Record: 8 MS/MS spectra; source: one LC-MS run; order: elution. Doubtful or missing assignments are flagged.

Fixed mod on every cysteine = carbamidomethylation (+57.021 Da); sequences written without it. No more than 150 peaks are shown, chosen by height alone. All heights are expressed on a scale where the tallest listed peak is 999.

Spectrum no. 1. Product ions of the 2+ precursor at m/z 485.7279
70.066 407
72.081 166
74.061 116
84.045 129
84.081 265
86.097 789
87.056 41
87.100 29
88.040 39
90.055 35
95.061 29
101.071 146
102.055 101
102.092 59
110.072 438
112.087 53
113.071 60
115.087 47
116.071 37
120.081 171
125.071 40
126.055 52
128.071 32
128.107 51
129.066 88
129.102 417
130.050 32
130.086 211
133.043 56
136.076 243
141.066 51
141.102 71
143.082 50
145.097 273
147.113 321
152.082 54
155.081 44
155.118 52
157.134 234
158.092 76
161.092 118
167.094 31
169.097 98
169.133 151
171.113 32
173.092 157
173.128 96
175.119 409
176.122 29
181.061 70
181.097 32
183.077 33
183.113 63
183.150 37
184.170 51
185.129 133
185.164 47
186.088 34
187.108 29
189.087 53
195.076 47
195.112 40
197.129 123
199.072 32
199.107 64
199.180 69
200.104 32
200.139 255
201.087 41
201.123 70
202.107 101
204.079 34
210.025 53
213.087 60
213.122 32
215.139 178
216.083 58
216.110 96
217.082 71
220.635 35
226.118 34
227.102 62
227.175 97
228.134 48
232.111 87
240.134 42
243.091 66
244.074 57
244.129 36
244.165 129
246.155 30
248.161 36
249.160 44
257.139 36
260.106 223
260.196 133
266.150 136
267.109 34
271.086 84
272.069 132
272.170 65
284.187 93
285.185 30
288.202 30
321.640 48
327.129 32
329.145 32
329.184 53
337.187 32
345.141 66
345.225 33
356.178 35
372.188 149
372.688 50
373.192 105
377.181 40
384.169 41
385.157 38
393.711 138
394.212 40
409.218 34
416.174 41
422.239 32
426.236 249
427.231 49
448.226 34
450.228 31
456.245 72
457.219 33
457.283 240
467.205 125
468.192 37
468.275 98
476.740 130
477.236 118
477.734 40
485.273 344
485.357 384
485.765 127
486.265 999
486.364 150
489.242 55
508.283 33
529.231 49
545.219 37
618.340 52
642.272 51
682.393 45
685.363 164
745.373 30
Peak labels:
m/z 70.066: immonium P
m/z 84.045: immonium E-H2O
m/z 90.055: y1
m/z 101.071: immonium Q
m/z 102.055: immonium E
m/z 143.082: y2-H2O
m/z 161.092: y2
m/z 189.087: a2
m/z 199.072: b2-H2O
m/z 217.082: b2
m/z 327.129: b3-H2O
m/z 329.184: y4
m/z 345.141: b3
m/z 416.174: b4
m/z 426.236: y5
m/z 545.219: b5
m/z 642.272: b6
Proposed sequence: SEQAEPPAAA
Chance of being right: 75%
Lower-ranked matches: something unlisted (confidence 25%)

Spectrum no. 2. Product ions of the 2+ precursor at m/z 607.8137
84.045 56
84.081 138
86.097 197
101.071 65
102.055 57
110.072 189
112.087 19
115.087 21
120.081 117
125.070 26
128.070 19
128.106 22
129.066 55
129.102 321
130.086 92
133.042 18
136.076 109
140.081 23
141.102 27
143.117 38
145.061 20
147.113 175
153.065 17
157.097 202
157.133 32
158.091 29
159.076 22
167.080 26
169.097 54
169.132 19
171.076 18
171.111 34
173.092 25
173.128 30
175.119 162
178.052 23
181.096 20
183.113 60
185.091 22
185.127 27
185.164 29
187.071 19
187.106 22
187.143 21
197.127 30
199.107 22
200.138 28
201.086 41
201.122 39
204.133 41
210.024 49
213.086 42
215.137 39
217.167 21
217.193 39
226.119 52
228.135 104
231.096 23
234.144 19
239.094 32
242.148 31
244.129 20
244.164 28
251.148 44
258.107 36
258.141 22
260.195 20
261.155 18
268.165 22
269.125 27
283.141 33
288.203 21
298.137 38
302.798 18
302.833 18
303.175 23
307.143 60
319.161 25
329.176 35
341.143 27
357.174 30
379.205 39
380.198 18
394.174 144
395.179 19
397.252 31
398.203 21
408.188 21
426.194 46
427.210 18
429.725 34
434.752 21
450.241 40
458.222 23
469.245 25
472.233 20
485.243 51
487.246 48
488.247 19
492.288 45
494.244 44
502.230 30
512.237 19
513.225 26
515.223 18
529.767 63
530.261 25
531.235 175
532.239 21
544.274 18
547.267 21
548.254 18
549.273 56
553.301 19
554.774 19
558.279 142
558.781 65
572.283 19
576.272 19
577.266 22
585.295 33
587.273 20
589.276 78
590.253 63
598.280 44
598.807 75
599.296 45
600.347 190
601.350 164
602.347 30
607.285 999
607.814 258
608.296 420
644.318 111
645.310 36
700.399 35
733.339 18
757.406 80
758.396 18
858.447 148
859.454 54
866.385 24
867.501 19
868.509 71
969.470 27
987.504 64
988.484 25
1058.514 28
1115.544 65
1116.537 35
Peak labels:
m/z 84.045: immonium E-H2O
m/z 84.081: immonium K-NH3
m/z 86.097: immonium L/I
m/z 101.071: GA-CO internal
m/z 102.055: immonium E
m/z 110.072: immonium H
m/z 129.066: GA internal
m/z 129.102: a2
m/z 130.086: y1-NH3
m/z 133.042: immonium C(cam)
m/z 147.113: y1
m/z 157.097: b2
m/z 173.092: AE-CO internal
m/z 187.143: TL-CO internal
m/z 197.127: TL-H2O internal
m/z 200.138: a3
m/z 201.086: AE internal
m/z 213.086: ET-H2O internal
m/z 215.137: TL internal
m/z 228.135: b3
m/z 231.096: ET internal
m/z 251.148: LH internal
m/z 258.107: GAE internal
m/z 307.143: y2
m/z 357.174: b4
m/z 379.205: y6^2
m/z 394.174: y3
m/z 395.179: y3 isotope
m/z 429.725: y7^2
m/z 458.222: b5
m/z 485.243: y8-H2O^2
m/z 494.244: y8^2
m/z 513.225: y4-H2O
m/z 529.767: y9^2
m/z 531.235: y4
m/z 532.239: y4 isotope
m/z 549.273: y10-H2O^2
m/z 553.301: b6-H2O
m/z 558.279: y10^2
m/z 558.781: y10^2 isotope
m/z 598.807: precursor-H2O^2
m/z 599.296: precursor-NH3^2
m/z 607.814: precursor^2
m/z 644.318: y5
m/z 757.406: y6
m/z 858.447: y7
m/z 859.454: y7 isotope
m/z 969.470: y8-H2O
m/z 987.504: y8
m/z 1058.514: y9
m/z 1115.544: y10
Proposed sequence: VGAETLLHSCK
Chance of being right: 99%
Chemical formula: C51H87N15O17S | Cleavage: one end was not made by the enzyme

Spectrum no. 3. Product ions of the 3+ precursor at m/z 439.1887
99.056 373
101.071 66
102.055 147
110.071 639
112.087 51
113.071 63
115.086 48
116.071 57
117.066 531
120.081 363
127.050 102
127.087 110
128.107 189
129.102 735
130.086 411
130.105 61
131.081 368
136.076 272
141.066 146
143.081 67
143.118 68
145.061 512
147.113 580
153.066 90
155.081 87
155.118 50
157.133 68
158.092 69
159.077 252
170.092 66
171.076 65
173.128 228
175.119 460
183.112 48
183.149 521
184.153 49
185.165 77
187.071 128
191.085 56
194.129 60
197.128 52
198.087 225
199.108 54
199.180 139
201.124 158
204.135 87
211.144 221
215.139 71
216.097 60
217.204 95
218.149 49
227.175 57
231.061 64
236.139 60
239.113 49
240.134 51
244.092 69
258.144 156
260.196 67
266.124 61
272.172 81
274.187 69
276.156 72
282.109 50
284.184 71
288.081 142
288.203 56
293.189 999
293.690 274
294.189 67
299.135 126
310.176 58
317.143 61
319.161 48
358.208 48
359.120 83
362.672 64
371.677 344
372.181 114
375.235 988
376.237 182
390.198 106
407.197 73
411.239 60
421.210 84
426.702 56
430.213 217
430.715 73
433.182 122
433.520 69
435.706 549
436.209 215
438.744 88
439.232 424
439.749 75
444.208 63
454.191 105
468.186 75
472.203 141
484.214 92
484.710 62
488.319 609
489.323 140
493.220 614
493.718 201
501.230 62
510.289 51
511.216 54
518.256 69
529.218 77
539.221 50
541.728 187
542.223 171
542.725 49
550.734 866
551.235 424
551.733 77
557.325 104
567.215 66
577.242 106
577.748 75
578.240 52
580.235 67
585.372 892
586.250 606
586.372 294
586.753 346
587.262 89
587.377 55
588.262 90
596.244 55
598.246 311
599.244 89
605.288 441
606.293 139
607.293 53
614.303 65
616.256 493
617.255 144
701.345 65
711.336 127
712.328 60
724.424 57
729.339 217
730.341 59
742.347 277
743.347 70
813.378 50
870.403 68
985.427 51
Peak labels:
m/z 101.071: immonium Q
m/z 102.055: immonium E
m/z 110.071: immonium H
m/z 117.066: a2
m/z 127.050: b2-H2O
m/z 129.102: y1-H2O
m/z 130.086: y1-NH3
m/z 130.105: y1-H2O isotope
m/z 145.061: b2
m/z 147.113: y1
m/z 198.087: b3-H2O
m/z 216.097: b3
m/z 244.092: DGA internal
m/z 258.144: y2-H2O
m/z 266.124: GAH internal
m/z 276.156: y2
m/z 288.081: DDG internal
m/z 359.120: ADDG internal
m/z 362.672: y6-H2O^2
m/z 371.677: y6^2
m/z 372.181: y6^2 isotope
m/z 390.198: y3
m/z 407.197: y7^2
m/z 426.702: y8-H2O^2
m/z 433.182: precursor-H2O^3
m/z 433.520: precursor-H2O^3 isotope
m/z 435.706: y8^2
m/z 436.209: y8^2 isotope
m/z 484.214: y9-H2O^2
m/z 493.220: y9^2
m/z 493.718: y9^2 isotope
m/z 501.230: y4-NH3
m/z 518.256: y4
m/z 541.728: y10-H2O^2
m/z 542.223: y10-NH3^2
m/z 542.725: y10-NH3^2 isotope
m/z 550.734: y10^2
m/z 551.235: y10^2 isotope
m/z 551.733: y10^2 2nd isotope
m/z 577.242: y11-H2O^2
m/z 577.748: y11-H2O^2 isotope
m/z 586.250: y11^2
m/z 586.753: y11^2 isotope
m/z 588.262: y5-NH3
m/z 605.288: y5
m/z 606.293: y5 isotope
m/z 607.293: y5 2nd isotope
m/z 742.347: y6
m/z 743.347: y6 isotope
m/z 813.378: y7
m/z 870.403: y8
m/z 985.427: y9
Proposed sequence: GSADDGAHSQNEK
Chance of being right: 99%
Chemical formula: C50H78N18O24 | Cleavage: one end was not made by the enzyme

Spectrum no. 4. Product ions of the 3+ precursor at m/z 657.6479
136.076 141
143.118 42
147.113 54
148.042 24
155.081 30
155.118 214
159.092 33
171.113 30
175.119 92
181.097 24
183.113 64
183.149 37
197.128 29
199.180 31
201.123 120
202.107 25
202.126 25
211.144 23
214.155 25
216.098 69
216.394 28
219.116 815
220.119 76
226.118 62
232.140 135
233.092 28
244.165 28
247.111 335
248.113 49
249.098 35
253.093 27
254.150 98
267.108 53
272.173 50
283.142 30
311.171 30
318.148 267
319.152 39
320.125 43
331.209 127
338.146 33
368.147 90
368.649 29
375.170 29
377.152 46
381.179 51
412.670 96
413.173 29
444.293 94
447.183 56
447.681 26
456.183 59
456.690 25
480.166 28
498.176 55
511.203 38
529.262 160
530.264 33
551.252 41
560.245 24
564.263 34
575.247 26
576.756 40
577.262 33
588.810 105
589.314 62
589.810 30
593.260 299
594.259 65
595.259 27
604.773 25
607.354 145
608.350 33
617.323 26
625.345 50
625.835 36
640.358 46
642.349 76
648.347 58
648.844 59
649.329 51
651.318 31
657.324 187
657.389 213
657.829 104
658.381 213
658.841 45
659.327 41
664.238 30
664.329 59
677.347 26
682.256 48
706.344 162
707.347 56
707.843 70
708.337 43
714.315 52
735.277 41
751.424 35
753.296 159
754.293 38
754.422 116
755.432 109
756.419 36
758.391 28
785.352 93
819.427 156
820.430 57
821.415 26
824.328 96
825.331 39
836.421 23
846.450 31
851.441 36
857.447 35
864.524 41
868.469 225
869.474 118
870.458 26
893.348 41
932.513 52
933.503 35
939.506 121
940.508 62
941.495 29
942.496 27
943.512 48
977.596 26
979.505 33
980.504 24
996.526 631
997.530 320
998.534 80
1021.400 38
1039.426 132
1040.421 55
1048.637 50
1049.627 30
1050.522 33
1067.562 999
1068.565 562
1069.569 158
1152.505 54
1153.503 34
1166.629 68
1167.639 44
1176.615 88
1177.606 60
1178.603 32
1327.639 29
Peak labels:
m/z 147.113: y1
m/z 368.147: b7-H2O^2
m/z 368.649: b7-H2O^2 isotope
m/z 377.152: b7^2
m/z 381.179: y3
m/z 412.670: b8^2
m/z 413.173: b8^2 isotope
m/z 447.183: b9-H2O^2
m/z 447.681: b9-H2O^2 isotope
m/z 456.183: b9^2
m/z 456.690: b9^2 isotope
m/z 480.166: b4-H2O
m/z 498.176: b4
m/z 529.262: y5-CH4SO
m/z 530.264: y5-CH4SO isotope
m/z 575.247: y5-H2O
m/z 576.756: b11^2
m/z 577.262: b11^2 isotope
m/z 593.260: y5
m/z 594.259: y5 isotope
m/z 595.259: y5 2nd isotope
m/z 642.349: y6-CH4SO
m/z 682.256: b6
m/z 706.344: y6
m/z 707.347: y6 isotope
m/z 735.277: b7-H2O
m/z 753.296: b7
m/z 754.293: b7 isotope
m/z 755.432: y7-CH4SO
m/z 819.427: y7
m/z 820.430: y7 isotope
m/z 824.328: b8
m/z 825.331: b8 isotope
m/z 893.348: b9-H2O
m/z 932.513: y8
m/z 1039.426: b10
m/z 1040.421: b10 isotope
m/z 1152.505: b11
m/z 1153.503: b11 isotope
Proposed sequence: [Acetyl]-HCASPSAASQLILPDSM[Oxidation]K
Chance of being right: 85%
Lower-ranked matches: something unlisted (confidence 15%)
Chemical formula: C82H135N23O29S2

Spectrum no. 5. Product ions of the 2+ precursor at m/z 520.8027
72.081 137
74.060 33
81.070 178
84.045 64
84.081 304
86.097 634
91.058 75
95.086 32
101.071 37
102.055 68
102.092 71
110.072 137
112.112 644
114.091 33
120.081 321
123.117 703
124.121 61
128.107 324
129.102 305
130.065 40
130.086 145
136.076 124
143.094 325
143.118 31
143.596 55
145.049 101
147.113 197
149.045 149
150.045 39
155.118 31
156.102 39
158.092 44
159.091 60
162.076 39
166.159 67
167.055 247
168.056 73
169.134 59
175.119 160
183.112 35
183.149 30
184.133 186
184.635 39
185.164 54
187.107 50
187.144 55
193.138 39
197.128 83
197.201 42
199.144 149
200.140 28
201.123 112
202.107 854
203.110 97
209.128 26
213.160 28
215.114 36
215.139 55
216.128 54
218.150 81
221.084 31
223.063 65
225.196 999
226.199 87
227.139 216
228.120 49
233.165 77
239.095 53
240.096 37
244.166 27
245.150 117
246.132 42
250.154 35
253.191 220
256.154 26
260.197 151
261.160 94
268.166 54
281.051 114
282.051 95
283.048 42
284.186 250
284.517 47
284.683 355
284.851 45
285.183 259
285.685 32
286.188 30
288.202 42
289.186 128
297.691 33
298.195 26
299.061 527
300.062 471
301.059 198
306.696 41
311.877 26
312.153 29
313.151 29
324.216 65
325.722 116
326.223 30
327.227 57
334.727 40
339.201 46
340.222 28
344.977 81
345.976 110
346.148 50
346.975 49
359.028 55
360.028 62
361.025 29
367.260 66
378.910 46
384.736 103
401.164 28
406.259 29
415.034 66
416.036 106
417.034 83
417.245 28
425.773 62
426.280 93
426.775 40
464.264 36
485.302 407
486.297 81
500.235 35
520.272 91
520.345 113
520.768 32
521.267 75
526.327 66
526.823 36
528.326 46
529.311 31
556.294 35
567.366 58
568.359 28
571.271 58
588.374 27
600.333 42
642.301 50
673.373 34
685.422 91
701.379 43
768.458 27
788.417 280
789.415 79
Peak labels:
m/z 72.081: immonium V
m/z 74.060: immonium T
m/z 84.081: immonium K-NH3
m/z 86.097: immonium L/I
m/z 112.112: a1
m/z 129.102: y1-H2O
m/z 130.086: y1-NH3
m/z 147.113: y1
m/z 200.140: y2-H2O
m/z 201.123: y2-NH3
m/z 218.150: y2
m/z 225.196: a2
m/z 226.199: a2 isotope
m/z 253.191: b2
m/z 268.166: PVA internal
m/z 289.186: y3
m/z 312.153: DPV internal
m/z 339.201: PVAA internal
m/z 340.222: b3
m/z 401.164: STDP internal
m/z 485.302: y5
m/z 556.294: b5
m/z 600.333: y6
m/z 701.379: y7
m/z 788.417: y8
m/z 789.415: y8 isotope
Proposed sequence: [Delta:H(2)C(2)]-LLSTDPVAAK
Chance of being right: 75%
Lower-ranked matches: something unlisted (confidence 25%)

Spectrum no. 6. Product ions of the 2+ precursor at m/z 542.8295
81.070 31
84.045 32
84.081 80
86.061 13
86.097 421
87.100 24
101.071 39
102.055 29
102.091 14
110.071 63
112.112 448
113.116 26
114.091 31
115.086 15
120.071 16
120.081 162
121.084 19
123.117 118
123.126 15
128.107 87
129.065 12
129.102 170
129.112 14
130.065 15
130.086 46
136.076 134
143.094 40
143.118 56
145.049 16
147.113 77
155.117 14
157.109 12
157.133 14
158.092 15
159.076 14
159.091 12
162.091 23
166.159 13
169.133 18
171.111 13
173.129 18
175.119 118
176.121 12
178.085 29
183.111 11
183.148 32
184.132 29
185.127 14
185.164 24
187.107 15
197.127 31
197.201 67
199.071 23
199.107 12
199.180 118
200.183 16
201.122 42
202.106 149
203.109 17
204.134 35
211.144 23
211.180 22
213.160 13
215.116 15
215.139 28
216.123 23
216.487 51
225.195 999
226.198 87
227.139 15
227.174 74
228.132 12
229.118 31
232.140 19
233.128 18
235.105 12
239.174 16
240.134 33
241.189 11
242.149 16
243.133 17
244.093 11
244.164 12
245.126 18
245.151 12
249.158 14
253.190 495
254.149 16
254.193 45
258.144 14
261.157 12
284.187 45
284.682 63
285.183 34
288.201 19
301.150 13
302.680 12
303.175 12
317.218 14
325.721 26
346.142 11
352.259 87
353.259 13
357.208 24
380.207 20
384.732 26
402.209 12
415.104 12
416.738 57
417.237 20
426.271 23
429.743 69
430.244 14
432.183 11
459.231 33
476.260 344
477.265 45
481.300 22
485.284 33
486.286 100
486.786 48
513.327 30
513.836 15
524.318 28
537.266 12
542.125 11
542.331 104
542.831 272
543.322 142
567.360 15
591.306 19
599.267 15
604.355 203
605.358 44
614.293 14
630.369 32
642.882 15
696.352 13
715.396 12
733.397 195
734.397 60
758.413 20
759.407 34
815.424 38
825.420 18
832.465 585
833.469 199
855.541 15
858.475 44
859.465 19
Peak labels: -
Proposed sequence: unidentified

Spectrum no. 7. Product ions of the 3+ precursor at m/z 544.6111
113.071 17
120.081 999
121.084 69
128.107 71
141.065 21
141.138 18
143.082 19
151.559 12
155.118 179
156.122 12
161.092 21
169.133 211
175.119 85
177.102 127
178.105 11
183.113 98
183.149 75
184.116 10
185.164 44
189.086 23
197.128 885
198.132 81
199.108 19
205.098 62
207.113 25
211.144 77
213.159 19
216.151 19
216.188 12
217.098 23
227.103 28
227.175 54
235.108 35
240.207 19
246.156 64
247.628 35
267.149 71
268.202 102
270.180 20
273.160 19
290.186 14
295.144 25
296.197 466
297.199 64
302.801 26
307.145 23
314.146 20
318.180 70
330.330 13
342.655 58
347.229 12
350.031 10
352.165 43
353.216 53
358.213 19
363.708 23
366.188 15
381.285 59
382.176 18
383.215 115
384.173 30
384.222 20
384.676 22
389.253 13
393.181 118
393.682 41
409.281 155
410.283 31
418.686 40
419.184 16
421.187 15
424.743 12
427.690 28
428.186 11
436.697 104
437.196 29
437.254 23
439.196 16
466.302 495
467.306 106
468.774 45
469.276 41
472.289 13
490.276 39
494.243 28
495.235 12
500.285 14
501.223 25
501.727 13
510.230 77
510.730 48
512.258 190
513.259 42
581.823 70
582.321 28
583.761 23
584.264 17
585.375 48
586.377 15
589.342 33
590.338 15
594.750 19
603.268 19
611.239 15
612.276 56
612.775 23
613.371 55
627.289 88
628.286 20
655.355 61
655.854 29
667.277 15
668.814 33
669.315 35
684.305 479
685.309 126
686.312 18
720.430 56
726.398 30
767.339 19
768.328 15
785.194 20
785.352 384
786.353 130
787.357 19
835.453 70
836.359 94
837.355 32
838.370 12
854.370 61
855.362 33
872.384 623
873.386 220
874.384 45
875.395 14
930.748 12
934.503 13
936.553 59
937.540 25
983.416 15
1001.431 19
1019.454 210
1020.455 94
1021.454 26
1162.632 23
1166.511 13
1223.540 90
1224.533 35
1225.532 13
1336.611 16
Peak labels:
m/z 120.081: immonium F
m/z 121.084: immonium F isotope
m/z 161.092: ST-CO internal
m/z 169.133: a2
m/z 175.119: y1
m/z 177.102: GF-CO internal
m/z 178.105: GF-CO internal isotope
m/z 185.164: VL-CO internal
m/z 189.086: ST internal
m/z 197.128: b2
m/z 198.132: b2 isotope
m/z 205.098: GF internal
m/z 207.113: FS-CO internal
m/z 213.159: VL internal
m/z 217.098: FS-H2O internal
m/z 235.108: FS internal
m/z 246.156: y2
m/z 247.628: y4-H2O^2
m/z 267.149: FF-CO internal
m/z 268.202: a3
m/z 270.180: GVL internal
m/z 295.144: FF internal
m/z 296.197: b3
m/z 297.199: b3 isotope
m/z 314.146: y5^2
m/z 318.180: LGF internal
m/z 342.655: y6^2
m/z 352.165: GFF internal
m/z 366.188: y3-NH3
m/z 381.285: a4
m/z 382.176: FFS internal
m/z 383.215: y3
m/z 384.173: y7-H2O^2
m/z 384.222: y3 isotope
m/z 384.676: y7-H2O^2 isotope
m/z 393.181: y7^2
m/z 393.682: y7^2 isotope
m/z 409.281: b4
m/z 410.283: b4 isotope
m/z 427.690: y8-H2O^2
m/z 428.186: y8-NH3^2
m/z 436.697: y8^2
m/z 437.196: y8^2 isotope
m/z 439.196: GFFS internal
m/z 466.302: b5
m/z 467.306: b5 isotope
m/z 494.243: y4-H2O
m/z 495.235: y4-NH3
m/z 501.223: y9-H2O^2
m/z 501.727: y9-H2O^2 isotope
m/z 510.230: y9^2
m/z 510.730: y9^2 isotope
m/z 512.258: y4
m/z 513.259: y4 isotope
m/z 583.761: y10^2
m/z 584.264: y10^2 isotope
m/z 585.375: a6
m/z 586.377: a6 isotope
m/z 603.268: y11-H2O^2
m/z 612.276: y11^2
m/z 612.775: y11^2 isotope
m/z 613.371: b6
m/z 627.289: y5
m/z 667.277: y6-NH3
m/z 668.814: y12^2
m/z 669.315: y12^2 isotope
m/z 684.305: y6
m/z 685.309: y6 isotope
m/z 686.312: y6 2nd isotope
m/z 767.339: y7-H2O
m/z 768.328: y7-NH3
m/z 785.352: y7
m/z 786.353: y7 isotope
m/z 787.357: y7 2nd isotope
m/z 854.370: y8-H2O
m/z 855.362: y8-NH3
m/z 872.384: y8
m/z 873.386: y8 isotope
m/z 874.384: y8 2nd isotope
m/z 875.395: y8 3rd isotope
m/z 1019.454: y9
m/z 1020.455: y9 isotope
m/z 1021.454: y9 2nd isotope
m/z 1223.540: y11
m/z 1224.533: y11 isotope
m/z 1225.532: y11 2nd isotope
Proposed sequence: [Delta:H(2)C(2)]-LGVLGFFSTGDEHAR
Chance of being right: 90%

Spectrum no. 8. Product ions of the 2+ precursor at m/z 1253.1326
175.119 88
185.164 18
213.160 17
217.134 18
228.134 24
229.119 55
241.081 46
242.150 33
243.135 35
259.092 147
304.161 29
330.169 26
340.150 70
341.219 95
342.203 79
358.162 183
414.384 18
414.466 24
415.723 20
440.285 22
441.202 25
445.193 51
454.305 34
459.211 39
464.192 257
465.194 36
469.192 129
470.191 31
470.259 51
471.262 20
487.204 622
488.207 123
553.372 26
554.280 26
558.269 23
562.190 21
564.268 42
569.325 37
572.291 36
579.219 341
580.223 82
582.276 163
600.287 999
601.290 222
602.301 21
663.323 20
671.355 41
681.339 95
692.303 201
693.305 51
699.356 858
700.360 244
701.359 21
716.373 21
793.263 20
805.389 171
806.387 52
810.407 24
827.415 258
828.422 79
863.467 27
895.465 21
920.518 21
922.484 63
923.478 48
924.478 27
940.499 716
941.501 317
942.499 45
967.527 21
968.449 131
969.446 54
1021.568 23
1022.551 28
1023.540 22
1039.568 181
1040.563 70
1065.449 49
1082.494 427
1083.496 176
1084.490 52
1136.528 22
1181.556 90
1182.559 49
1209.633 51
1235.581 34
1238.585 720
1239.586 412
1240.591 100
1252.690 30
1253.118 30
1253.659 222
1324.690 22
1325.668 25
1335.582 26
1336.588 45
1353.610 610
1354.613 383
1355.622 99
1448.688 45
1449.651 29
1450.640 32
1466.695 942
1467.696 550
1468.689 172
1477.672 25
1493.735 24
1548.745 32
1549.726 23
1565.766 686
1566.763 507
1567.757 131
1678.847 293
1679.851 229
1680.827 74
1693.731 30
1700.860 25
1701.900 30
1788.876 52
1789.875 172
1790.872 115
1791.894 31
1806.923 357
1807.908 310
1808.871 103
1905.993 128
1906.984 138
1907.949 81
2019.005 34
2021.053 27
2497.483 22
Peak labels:
m/z 175.119: y1
m/z 185.164: LV-CO internal
m/z 213.160: LV internal
m/z 228.134: VQ internal
m/z 229.119: EV internal
m/z 241.081: b2-H2O
m/z 242.150: QL internal
m/z 243.135: EL internal
m/z 259.092: b2
m/z 304.161: y2
m/z 330.169: a3
m/z 340.150: b3-H2O
m/z 341.219: LVQ internal
m/z 342.203: VEL internal
m/z 358.162: b3
m/z 440.285: VQLV internal
m/z 454.305: LVQL internal
m/z 459.211: a4
m/z 464.192: y3
m/z 465.194: y3 isotope
m/z 469.192: b4-H2O
m/z 470.191: b4-H2O isotope
m/z 470.259: ELVQ internal
m/z 471.262: ELVQ internal isotope
m/z 487.204: b4
m/z 488.207: b4 isotope
m/z 562.190: y4-NH3
m/z 572.291: a5
m/z 579.219: y4
m/z 580.223: y4 isotope
m/z 582.276: b5-H2O
m/z 600.287: b5
m/z 601.290: b5 isotope
m/z 681.339: b6-H2O
m/z 692.303: y5
m/z 693.305: y5 isotope
m/z 699.356: b6
m/z 700.360: b6 isotope
m/z 701.359: b6 2nd isotope
m/z 805.389: y6
m/z 806.387: y6 isotope
m/z 827.415: b7
m/z 828.422: b7 isotope
m/z 922.484: b8-H2O
m/z 940.499: b8
m/z 941.501: b8 isotope
m/z 942.499: b8 2nd isotope
m/z 968.449: y7
m/z 969.446: y7 isotope
m/z 1039.568: b9
m/z 1040.563: b9 isotope
m/z 1082.494: y8
m/z 1083.496: y8 isotope
m/z 1181.556: y9
m/z 1182.559: y9 isotope
m/z 1238.585: y10
m/z 1239.586: y10 isotope
m/z 1240.591: y10 2nd isotope
m/z 1324.690: b12
m/z 1336.588: y11-NH3
m/z 1353.610: y11
m/z 1354.613: y11 isotope
m/z 1355.622: y11 2nd isotope
m/z 1448.688: y12-H2O
m/z 1466.695: y12
m/z 1467.696: y12 isotope
m/z 1468.689: y12 2nd isotope
m/z 1548.745: y13-NH3
m/z 1565.766: y13
m/z 1566.763: y13 isotope
m/z 1567.757: y13 2nd isotope
m/z 1678.847: y14
m/z 1679.851: y14 isotope
m/z 1700.860: b15
m/z 1789.875: y15-NH3
m/z 1790.872: y15-NH3 isotope
Proposed sequence: [Acetyl]-SEVELVQLVIDGVNYLIDCER
Chance of being right: 65%
Lower-ranked matches: something unlisted (confidence 35%)

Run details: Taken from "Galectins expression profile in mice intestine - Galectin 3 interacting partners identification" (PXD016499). The origin of the sample is Mus musculus. The study asks whether glycolipid- and galectin-driven (GL-Lect) endocytosis operates in mouse intestinal enterocytes. Galectins in jejunum enterocyte lysates were enriched with lactose beads and identified by MS. His-tagged galectin-3 bound to jejunum (versus PBS alone) was pulled down with Ni-NTA to identify its binding partners. Sample details: strain: C57BL/6; material: jejunum enterocytes. The protease here was trypsin. Fragmented by HCD.